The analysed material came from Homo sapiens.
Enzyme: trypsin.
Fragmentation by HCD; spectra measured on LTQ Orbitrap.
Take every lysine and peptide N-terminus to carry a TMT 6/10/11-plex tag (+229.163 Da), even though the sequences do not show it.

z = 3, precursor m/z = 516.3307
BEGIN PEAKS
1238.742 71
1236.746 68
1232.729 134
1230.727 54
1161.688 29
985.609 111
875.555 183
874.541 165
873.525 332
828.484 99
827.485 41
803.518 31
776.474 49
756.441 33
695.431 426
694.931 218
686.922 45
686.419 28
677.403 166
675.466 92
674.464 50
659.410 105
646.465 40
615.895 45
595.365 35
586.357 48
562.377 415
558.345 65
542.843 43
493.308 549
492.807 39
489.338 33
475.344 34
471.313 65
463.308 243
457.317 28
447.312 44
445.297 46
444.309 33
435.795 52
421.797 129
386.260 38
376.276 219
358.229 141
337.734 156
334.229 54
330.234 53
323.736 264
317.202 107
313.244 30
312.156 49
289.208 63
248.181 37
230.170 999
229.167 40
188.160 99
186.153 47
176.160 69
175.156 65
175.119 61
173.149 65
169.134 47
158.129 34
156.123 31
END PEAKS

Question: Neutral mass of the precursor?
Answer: The neutral mass is 1545.970 Da, from (m/z − 1.00728) × 3.

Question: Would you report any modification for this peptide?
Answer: No, none.

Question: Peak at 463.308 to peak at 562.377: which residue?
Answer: The two peaks differ by 99.069; this matches valine (V), residue mass 99.068.

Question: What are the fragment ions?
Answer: 376.276 = y1 +K | 463.308 = y2 +S | 562.377 = y3 +V | 677.403 = y4 +D | 776.474 = y5 +V | 873.525 = y6 +P | 615.895 = y7++ +K | 317.202 = b1 +S | 674.464 = b2 +K | 337.734 = b2++ | 386.260 = b3++ +P | 435.795 = b4++ +V | 985.609 = b5 +D | 493.308 = b5++ | 542.843 = b6++ +V | 586.357 = b7++ +S | 445.297 = y2-H2O | 289.208 = a1 | 646.465 = a2 | 312.156 = int(PVD) | 230.170 = intact tag

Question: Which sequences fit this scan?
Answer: SKPVDVSK (0.99)

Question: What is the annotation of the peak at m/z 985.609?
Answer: Peak at m/z 985.609, assigned b5: the first 5 residues (SKPVD), charge 1+.

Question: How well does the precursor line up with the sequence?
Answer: By calculation the m/z is 516.3306, which means an error of +0.3 ppm.

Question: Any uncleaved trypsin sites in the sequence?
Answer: Missed sites: 0.

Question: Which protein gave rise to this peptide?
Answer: Phosphoserine aminotransferase (PSAT1, Q9Y617), residues 183 to 190.